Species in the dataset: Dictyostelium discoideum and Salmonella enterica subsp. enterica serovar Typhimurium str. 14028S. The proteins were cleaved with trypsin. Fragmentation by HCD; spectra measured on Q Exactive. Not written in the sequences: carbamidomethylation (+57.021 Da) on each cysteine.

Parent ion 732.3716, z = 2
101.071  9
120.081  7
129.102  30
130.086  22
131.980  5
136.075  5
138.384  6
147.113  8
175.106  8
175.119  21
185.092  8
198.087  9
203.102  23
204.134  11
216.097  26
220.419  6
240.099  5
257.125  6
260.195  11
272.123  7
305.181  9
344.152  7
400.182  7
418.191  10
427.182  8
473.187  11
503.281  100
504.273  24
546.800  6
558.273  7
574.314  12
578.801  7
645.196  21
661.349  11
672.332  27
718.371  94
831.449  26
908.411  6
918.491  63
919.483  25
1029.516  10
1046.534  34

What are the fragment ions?
147.113  y1 +K
204.134  y2 +G
305.181  y3 +T
503.281  y5 +PT
574.314  y6 +A
661.349  y7 +S
718.371  y8 +G
831.449  y9 +L
918.491  y10 +S
1046.534  y11 +Q
203.102  b2 +TT
418.191  b4 +SQ
129.102  y1-H2O
130.086  y1-NH3
1029.516  y11-NH3
578.801  y12-H2O^2
185.092  b2-H2O
272.123  b3-H2O
400.182  b4-H2O
175.106  a2
198.087  int SQ-H2O
216.097  int SQ
257.125  int QQ
101.071  Q immonium

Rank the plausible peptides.
TTSQQSLGSAPTTGK
Reliability: 99%

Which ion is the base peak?
Assignment for m/z 503.281: y5, i.e. the last 5 residues (PTTGK), charge 1+.

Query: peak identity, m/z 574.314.
Assignment for m/z 574.314: y6, i.e. the last 6 residues (APTTGK), charge 1+.

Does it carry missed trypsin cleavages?
None present.